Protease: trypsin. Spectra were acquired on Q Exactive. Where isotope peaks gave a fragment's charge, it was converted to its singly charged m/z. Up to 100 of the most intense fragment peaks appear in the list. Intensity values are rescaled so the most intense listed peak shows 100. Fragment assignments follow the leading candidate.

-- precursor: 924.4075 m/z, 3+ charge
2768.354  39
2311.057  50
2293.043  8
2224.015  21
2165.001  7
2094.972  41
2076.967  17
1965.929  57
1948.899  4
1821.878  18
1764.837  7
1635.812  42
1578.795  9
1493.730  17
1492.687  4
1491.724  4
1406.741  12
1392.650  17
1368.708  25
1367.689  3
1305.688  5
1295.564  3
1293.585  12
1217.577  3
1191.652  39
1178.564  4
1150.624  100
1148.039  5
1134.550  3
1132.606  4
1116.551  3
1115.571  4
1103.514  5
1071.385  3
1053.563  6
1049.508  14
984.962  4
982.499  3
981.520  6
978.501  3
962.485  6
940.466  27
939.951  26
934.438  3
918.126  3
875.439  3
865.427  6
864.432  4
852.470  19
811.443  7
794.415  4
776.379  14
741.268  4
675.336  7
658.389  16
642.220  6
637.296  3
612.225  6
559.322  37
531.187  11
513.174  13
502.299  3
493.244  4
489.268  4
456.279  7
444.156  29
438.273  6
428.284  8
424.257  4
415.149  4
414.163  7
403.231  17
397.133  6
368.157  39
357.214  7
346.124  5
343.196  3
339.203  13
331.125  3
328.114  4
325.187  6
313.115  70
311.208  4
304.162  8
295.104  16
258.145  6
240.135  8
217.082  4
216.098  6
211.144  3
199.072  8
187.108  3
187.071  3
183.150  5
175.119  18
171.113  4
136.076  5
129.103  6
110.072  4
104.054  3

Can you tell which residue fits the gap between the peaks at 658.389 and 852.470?
The difference is 194.081, which corresponds to histidine (H) with carbamidomethylation, residue mass 194.080.

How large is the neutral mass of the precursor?
2770.201 Da = 3 × (m/z − 1.00728).

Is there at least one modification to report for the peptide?
Yes - carbamidomethylation on H20.

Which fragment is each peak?
ion	m/z
y1	175.119
y2	304.162
y3	403.231
y4	502.299
y5	559.322
y6	658.389
y7	852.470
y8	981.520
y10	1191.652
y11	1305.688
y12	1406.741
y14	1578.795
y15	1635.812
y17	1821.878
y18++	939.951
y19	1965.929
y20	2094.972
y21	2224.015
y22	2311.057
b2	216.098
y19-NH3	1948.899
y20-H2O	2076.967
y21-H2O++	1103.514
y22-H2O	2293.043
b2-NH3	199.072
b3-NH3	313.115
b4-NH3	444.156
b5-NH3	531.187
int PL-CO	183.150
int GE	187.071
int PL	211.144
int SE	217.082
int NPL	325.187
int SEE-H2O	328.114
int DTN	331.125
int SEE	346.124
immonium M	104.054
immonium H	110.072

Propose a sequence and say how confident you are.
- QSNMSEESGGEGGDTNPLEH(cam)VGVVER - strong

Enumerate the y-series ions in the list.
y1, y2, y3, y4, y5, y6, y7, y8, y10, y11, y12, y14, y15, y17, y18, y19, y20, y21 and y22.